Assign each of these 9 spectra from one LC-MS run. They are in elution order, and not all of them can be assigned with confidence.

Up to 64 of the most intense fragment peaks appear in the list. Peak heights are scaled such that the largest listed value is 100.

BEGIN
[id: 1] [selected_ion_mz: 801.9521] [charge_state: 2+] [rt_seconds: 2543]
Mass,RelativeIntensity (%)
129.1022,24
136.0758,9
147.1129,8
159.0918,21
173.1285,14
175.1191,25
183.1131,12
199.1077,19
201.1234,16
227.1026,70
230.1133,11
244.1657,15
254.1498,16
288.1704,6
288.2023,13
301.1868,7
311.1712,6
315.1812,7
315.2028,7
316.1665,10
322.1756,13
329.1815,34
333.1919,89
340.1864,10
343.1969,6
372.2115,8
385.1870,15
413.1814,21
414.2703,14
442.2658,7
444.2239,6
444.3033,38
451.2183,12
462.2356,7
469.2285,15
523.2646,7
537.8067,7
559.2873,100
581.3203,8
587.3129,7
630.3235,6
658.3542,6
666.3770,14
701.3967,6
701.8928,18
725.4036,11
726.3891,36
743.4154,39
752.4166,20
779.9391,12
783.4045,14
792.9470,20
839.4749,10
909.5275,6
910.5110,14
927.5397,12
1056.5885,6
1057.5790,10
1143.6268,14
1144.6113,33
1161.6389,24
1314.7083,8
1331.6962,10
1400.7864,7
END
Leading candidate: VTAGISFAIPSDRLR, 99%
Mass error: +0.4 ppm | Intensity explained: 50% | Protein match: Serine protease HTRA2, mitochondrial (HTRA2, O43464) | Taxon: Homo sapiens | Stretches of unproven order: A8-I9, P10-D12
Matched peaks:
743.4154,y6
444.3033,y3
726.3891,y6-NH3
329.1815,b4
1144.6113,y10-NH3
175.1191,y1
1161.6389,y10
792.9470,precursor-H2O++
752.4166,y14++
701.8928,y13++
201.1234,b2
254.1498,b3-H2O
244.1657,a3
666.3770,y12++
1143.6268,y10-H2O
910.5110,y8-NH3
173.1285,a2
414.2703,a5
288.2023,y2
927.5397,y8
183.1131,b2-H2O
230.1133,int(TAG)
725.4036,y6-H2O
839.4749,y7-NH3
1057.5790,y9-NH3
1314.7083,y12-NH3
581.3203,y10++
301.1868,a4
442.2658,b5
537.8067,y9++
909.5275,y8-H2O
1056.5885,y9-H2O
658.3542,b13++
311.1712,b4-H2O
343.1969,int(TAGI)

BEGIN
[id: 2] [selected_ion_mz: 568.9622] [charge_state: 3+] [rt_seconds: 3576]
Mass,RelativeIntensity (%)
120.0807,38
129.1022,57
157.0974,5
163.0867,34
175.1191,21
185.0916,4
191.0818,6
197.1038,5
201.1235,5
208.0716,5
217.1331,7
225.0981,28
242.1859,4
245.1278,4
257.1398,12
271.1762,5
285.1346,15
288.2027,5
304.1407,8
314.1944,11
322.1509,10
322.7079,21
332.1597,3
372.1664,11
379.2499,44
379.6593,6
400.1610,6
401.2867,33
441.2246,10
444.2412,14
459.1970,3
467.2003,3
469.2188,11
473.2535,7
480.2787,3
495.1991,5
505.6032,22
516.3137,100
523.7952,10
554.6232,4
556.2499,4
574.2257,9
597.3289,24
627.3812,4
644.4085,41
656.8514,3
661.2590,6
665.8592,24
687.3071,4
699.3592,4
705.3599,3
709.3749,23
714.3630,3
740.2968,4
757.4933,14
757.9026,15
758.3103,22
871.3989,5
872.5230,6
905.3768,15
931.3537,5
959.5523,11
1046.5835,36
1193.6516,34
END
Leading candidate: (carb)-FPSHFSSDLKDLLR, 99%
Mass error: +1.0 ppm | Intensity explained: 79% | Stretches of unproven order: none
Matched peaks:
516.3137,y4
379.2499,y6++
644.4085,y5
120.0807,immonium F
1046.5835,y9
1193.6516,y10
163.0867,a1
401.2867,y3
225.0981,int(SH)
597.3289,y10++
665.8592,y11++
709.3749,y12++
505.6032,y13+++
322.7079,y5++
175.1191,y1
757.9026,y13++
285.1346,int(HF)
444.2412,y11+++
757.4933,y6
257.1398,int(HF-CO)
372.1664,int(SHF)
469.2188,int(PSHF)
959.5523,y8
314.1944,y5-NH3++
523.7952,y9++
322.1509,int(PSH)
304.1407,int(PSH-H2O)
473.2535,y12+++
872.5230,y7
191.0818,b1
288.2027,y2
197.1038,int(SH-CO)
271.1762,y2-NH3
157.0974,int(PS-CO)
185.0916,int(PS)
242.1859,int(LK)
556.2499,int(PSHFS)
627.3812,y5-NH3
656.8514,y11-H2O++
459.1970,int(SHFS)
480.2787,y8++

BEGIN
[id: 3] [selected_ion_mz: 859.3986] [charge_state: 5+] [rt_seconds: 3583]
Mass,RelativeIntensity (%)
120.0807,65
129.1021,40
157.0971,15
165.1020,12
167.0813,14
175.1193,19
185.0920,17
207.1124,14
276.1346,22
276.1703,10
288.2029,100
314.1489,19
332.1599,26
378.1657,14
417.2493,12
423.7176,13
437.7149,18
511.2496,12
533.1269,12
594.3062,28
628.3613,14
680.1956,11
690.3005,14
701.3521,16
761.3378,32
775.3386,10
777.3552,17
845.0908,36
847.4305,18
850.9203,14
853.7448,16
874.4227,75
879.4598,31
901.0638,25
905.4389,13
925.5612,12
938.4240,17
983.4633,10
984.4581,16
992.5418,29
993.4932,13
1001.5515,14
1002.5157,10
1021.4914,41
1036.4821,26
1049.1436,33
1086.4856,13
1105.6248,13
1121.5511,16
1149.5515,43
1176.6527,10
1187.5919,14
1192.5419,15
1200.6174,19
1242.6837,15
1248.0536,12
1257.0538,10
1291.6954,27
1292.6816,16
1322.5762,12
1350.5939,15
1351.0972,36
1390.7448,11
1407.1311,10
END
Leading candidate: FRC(cam)PEALFQPSFLGMESC(cam)GIHETTFNSIMKC(cam)DVDIR, 90%
Mass error: -1.3 ppm | Intensity explained: 54% | Stretches of unproven order: F1-E5, P10-F12, G14-I20, H21-I28, C31-D34
Matched peaks:
288.2029,y2
874.4227,b7
120.0807,immonium F
1149.5515,b9
1021.4914,b8
1351.0972,y23++ iso1
761.3378,b6
1036.4821,y8
332.1599,int(PSF)
276.1346,int(FQ)
175.1193,y1
314.1489,int(PSF-H2O)
437.7149,b7++
185.0920,int(PS)
777.3552,y6
938.4240,y24+++
1121.5511,a9
157.0971,int(PS-CO)
1350.5939,y23++
167.0813,int(PS-H2O)
690.3005,b5
993.4932,a8
1086.4856,b28+++
905.4389,y7
1248.0536,y21-NH3++
511.2496,b8++
1407.1311,y24++
983.4633,y16++

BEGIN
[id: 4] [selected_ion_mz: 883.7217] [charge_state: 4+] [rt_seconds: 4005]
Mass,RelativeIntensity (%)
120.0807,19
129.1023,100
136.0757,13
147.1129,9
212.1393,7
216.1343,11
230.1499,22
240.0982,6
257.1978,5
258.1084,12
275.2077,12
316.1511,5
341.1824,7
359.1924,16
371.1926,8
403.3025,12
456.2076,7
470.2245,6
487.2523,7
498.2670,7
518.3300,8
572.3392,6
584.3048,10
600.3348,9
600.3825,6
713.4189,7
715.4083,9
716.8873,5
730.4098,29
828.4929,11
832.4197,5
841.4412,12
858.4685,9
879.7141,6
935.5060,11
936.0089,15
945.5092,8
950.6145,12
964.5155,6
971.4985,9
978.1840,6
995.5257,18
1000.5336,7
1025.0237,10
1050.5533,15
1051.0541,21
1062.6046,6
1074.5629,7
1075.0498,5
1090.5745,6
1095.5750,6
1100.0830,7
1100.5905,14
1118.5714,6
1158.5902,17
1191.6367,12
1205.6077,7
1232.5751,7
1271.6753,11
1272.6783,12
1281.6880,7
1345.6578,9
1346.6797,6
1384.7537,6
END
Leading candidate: TKEQILEEFSKVTEGLTDVILYHQPDDKKK, 99%
Mass error: +1.9 ppm | Intensity explained: 82% | Protein match: Heterogeneous nuclear ribonucleoprotein Q (SYNCRIP, O60506) | Taxon: Homo sapiens | Stretches of unproven order: T1-K2, T13-E14, G15-D18, P25-D26
Matched peaks:
129.1023,y1-H2O
730.4098,y6
230.1499,b2
1051.0541,y18++ iso1
120.0807,immonium F
995.5257,y8
1158.5902,y9
359.1924,b3
936.0089,y16++ iso1
1050.5533,y18++
1100.5905,y19++ iso1
136.0757,immonium Y
1272.6783,y22-NH3++
403.3025,y3
275.2077,y2
841.4412,y7-NH3
258.1084,int(EQ)
1271.6753,y10
216.1343,int(SK)
935.5060,y16++
584.3048,int(PDDKK)
1025.0237,b18++
971.4985,b8
600.3348,b5
858.4685,y7
147.1129,y1
518.3300,y4
371.1926,int(EQI)
212.1393,b2-H2O
456.2076,int(PDDK)
487.2523,b4
1205.6077,b10
713.4189,b6
1074.5629,b19++
1100.0830,y19++
498.2670,y8++
341.1824,b3-H2O
978.1840,y25+++
1384.7537,y11
1118.5714,b9
240.0982,int(EQ-H2O)
1090.5745,a9
572.3392,a5
470.2245,b4-NH3
316.1511,int(TDV)
257.1978,y2-H2O
716.8873,b12++

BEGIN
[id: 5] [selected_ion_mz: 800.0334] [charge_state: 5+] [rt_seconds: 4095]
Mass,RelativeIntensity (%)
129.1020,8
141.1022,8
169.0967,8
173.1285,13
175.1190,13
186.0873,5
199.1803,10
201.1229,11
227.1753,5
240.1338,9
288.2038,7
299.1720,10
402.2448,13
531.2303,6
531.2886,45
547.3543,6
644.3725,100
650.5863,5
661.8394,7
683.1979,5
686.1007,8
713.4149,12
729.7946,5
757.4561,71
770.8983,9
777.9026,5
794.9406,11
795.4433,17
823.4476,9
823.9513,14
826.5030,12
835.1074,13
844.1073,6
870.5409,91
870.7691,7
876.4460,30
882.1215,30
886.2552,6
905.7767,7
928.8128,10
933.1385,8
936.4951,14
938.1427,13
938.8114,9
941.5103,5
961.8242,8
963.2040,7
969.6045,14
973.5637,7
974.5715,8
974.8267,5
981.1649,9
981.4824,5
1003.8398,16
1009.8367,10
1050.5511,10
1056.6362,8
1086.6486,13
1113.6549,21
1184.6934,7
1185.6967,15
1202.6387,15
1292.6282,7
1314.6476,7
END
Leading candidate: SLLGKDVLFLKDC(cam)VGPEVEKAC(cam)ANPAAGSVILLENLR, 99%
Mass error: +2.1 ppm | Intensity explained: 75% | Protein match: Phosphoglycerate kinase 1 (PGK1, P00558) | Taxon: Homo sapiens | Stretches of unproven order: S1-L2, L3-V7, K11-V14, P16-E17, V18-E19, K20-A23, P25-A26
Matched peaks:
644.3725,y5
870.5409,y7
757.4561,y6
531.2886,y4
876.4460,y17-NH3++
882.1215,b24+++
1113.6549,y10
795.4433,b14++ iso1
936.4951,b17++
823.9513,b15++ iso1
969.6045,y8
938.1427,b26+++
402.2448,y3
173.1285,a2
1086.6486,b10
175.1190,y1
826.5030,b8
713.4149,b7
794.9406,b14++
201.1229,b2
1009.8367,b29+++
1050.5511,b19++
199.1803,int(LL-CO)
240.1338,int(PAA)
823.4476,b15++
141.1022,int(PA-CO)
974.5715,b9 iso1
1056.6362,y9
169.0967,int(PA)
961.8242,b27+++
288.2038,y2
973.5637,b9
1184.6934,y11
844.1073,b23+++
227.1753,int(LL)
186.0873,int(AN)

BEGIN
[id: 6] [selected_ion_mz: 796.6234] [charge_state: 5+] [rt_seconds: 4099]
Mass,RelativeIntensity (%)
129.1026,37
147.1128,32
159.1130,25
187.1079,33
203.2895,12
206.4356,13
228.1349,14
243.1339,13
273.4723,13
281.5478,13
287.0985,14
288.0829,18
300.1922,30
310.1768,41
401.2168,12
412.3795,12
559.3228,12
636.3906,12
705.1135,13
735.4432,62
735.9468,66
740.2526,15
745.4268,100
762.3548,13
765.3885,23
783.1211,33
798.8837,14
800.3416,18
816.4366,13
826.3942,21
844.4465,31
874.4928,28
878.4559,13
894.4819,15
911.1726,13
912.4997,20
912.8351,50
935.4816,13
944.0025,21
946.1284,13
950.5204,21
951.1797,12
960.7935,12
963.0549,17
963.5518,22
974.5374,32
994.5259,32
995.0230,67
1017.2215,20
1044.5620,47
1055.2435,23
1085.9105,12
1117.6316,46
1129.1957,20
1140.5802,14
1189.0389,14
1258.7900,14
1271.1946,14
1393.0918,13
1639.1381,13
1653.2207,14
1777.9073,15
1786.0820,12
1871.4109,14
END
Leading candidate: DGN(deam)ASGTTLLEALDC(cam)ILPPTRPTDKPLRLPLQDVYK, 55% or DGNASGTTLLEALDC(cam)ILPPTRPTDKPLRLPLQDVYK isolated at M+1, 5%
Matched peaks, assuming the first:
745.4268,y19+++
735.9468,y12++ iso1
735.4432,y12++
912.8351,y23+++ iso1
1117.6316,y19++
310.1768,y2
129.1026,y1-H2O
783.1211,y20+++
147.1128,y1
844.4465,y7-H2O
912.4997,y23+++
288.0829,b3
800.3416,b9-H2O

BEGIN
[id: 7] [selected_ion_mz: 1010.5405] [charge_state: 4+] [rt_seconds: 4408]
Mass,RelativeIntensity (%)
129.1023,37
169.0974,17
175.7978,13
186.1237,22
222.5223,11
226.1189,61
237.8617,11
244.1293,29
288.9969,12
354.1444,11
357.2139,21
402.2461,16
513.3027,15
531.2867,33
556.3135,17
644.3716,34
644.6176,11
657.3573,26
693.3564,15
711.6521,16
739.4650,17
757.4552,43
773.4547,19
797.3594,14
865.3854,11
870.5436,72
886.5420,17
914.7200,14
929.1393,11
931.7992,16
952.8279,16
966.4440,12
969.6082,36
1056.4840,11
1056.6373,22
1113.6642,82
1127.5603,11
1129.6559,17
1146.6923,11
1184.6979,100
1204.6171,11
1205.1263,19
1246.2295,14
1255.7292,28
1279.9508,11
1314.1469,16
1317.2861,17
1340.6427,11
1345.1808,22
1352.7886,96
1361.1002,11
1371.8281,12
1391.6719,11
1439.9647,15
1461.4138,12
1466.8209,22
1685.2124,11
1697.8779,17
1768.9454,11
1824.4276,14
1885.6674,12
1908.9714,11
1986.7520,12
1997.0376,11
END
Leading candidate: (carb)-SLLGKDVLFLKDC(cam)VGPEVEKAC(cam)ANPAAGSVILLENLR, 99%
Mass error: +1.2 ppm | Intensity explained: 61% | Protein match: Phosphoglycerate kinase 1 (PGK1, P00558) | Taxon: Homo sapiens | Stretches of unproven order: S1-L2, G4-D6, V7-L10, D12-V14, G15-K20, C22-A23, N35-R37
Matched peaks:
1184.6979,y11
1352.7886,y13
1113.6642,y10
870.5436,y7
226.1189,b2-H2O
757.4552,y6
969.6082,y8
644.3716,y5
531.2867,y4
244.1293,b2
1255.7292,y12
657.3573,b6
1056.6373,y9
1466.8209,y14
186.1237,int(GK)
357.2139,b3
1205.1263,y23++ iso1
1697.8779,y16
1129.6559,b10
169.0974,int(PA)
402.2461,y3
1204.6171,y23++
1391.6719,y26++
1997.0376,b18-NH3
1768.9454,y17

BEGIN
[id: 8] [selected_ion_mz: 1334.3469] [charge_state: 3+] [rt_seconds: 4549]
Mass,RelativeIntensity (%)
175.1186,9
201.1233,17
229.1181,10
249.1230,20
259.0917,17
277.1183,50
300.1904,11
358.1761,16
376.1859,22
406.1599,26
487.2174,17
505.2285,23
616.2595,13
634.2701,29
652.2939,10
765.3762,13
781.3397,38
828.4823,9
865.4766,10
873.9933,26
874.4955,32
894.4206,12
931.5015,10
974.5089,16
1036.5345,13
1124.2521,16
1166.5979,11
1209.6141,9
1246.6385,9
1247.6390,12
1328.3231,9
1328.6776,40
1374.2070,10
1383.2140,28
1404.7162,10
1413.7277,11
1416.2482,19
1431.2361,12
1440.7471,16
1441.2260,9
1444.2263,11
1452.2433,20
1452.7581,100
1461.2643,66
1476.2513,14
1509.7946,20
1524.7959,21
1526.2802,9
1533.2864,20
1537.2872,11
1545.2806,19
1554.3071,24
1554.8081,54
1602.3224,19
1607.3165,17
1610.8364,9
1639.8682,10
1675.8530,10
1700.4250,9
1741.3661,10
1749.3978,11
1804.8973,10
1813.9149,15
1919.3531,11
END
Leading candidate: EFVEEFIWPAIQSSALYEDRYLLGTSLARPC(cam)IAR, 90%
Mass error: -0.1 ppm | Intensity explained: 61% | Protein match: Argininosuccinate synthase (ASS1, P00966) | Taxon: Homo sapiens | Stretches of unproven order: E1-F2, P9-E18, R20-A33
Matched peaks:
1452.7581,y26-NH3++
1461.2643,y26++
1554.8081,y27++ iso1
277.1183,b2
1328.6776,precursor-NH3+++
781.3397,b6
874.4955,y15++ iso1
634.2701,b5
873.9933,y15++
406.1599,int(EEF)
1554.3071,y27++
505.2285,b4
376.1859,b3
249.1230,a2
1602.3224,y28-NH3++
487.2174,b4-H2O
201.1233,int(SL)
259.0917,int(EE)
358.1761,b3-H2O
616.2595,b5-H2O
1247.6390,y22-H2O++
894.4206,b7
865.4766,y15-NH3++
1804.8973,y31-NH3++
931.5015,y16++
229.1181,int(VE)
1675.8530,y29-NH3++
1610.8364,y28++
175.1186,y1

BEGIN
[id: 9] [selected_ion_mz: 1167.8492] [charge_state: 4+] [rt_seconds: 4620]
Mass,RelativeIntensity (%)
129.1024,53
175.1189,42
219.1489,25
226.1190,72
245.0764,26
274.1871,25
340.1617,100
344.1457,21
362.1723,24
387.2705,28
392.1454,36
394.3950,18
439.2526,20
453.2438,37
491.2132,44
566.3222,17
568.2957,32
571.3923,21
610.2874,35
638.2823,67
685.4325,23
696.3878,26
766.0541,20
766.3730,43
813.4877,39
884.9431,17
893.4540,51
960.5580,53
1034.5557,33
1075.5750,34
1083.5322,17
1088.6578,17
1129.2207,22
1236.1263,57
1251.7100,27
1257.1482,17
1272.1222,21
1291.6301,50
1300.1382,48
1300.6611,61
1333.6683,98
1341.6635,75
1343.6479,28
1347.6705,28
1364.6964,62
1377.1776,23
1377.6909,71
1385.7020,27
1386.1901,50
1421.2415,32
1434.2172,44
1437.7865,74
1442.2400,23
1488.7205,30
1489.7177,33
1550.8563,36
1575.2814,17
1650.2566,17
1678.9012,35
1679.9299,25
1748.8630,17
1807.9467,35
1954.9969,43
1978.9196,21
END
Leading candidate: VFDEFKPLVEEPQNLIK(carb)QNC(cam)ELFEQLGEYKFQNALLVR, 99%
Mass error: -1.2 ppm | Intensity explained: 66% | Protein match: Albumin (ALB, P02768) | Taxon: Homo sapiens | Stretches of unproven order: V1-D3, P7-V9, P12-L15, N19-E21, L22-F23, G27-E28, A34-L35
Matched peaks:
340.1617,int(PQN)
1333.6683,b11
1437.7865,y12
226.1190,int(PQ)
1377.6909,y22-NH3++ iso1
638.2823,b5
1236.1263,y20++
960.5580,y8
893.4540,b15++
1291.6301,y21-NH3++
1300.1382,y21++
491.2132,b4
766.3730,b6
175.1189,y1
813.4877,y7
453.2438,int(PQNL)
1550.8563,y13
392.1454,int(FDE)
610.2874,a5
1678.9012,y14
1807.9467,y15
1075.5750,b9
1034.5557,y17++
568.2957,int(PLVEE)
387.2705,y3
1251.7100,y10
1385.7020,y22++
245.0764,int(DE)
274.1871,y2
219.1489,a2
362.1723,b3
685.4325,y6
1377.1776,y22-NH3++
1442.2400,y23++
571.3923,y5
439.2526,int(PLVE)
1088.6578,y9
884.9431,b15-NH3++

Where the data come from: Origin (species): Homo sapiens. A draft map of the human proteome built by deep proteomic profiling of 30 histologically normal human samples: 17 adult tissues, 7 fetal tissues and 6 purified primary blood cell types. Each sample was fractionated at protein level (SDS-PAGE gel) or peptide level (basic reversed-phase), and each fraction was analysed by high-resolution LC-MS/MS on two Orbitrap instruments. Conditions of this sample: clinical group: histologically normal; time: fetal; material: testis; extract: basic reversed-phase peptide fractionation; method: basic reversed-phase fractionation, LTQ Orbitrap Elite; fraction: 01. Proteolytic enzyme: trypsin. Note that fragmentation was by HCD.